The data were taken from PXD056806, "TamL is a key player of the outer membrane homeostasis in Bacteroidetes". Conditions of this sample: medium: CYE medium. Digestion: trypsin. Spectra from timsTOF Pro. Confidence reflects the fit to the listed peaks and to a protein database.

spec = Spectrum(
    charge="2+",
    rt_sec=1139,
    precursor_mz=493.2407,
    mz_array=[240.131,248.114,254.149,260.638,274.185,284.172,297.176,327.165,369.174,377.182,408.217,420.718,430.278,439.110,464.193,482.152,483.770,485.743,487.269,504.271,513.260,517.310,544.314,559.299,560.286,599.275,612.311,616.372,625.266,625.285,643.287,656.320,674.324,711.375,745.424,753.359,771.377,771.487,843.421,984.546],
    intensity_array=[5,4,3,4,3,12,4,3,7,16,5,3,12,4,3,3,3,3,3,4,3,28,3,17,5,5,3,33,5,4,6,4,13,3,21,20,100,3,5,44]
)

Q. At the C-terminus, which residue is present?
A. It is lysine (K).

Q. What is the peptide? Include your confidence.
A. DVPDFQHK
Confidence: 0.99

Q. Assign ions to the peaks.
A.
m/z 284.172: y2
m/z 377.182: y6-H2O²⁺
m/z 559.299: y4
m/z 656.320: y5-H2O
m/z 674.324: y5
m/z 753.359: y6-H2O
m/z 771.377: y6

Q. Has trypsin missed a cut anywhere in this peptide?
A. No, none.

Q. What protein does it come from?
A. DUF4290 domain-containing protein (BKM63_02035, A0A1J7CDW8), residues 71 to 78; number of other genes with the same peptide: 1.

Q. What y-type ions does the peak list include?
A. y2, y4, y5 and y6.

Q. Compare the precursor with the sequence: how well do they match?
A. theoretical_mz=493.2405; error=+0.4 ppm.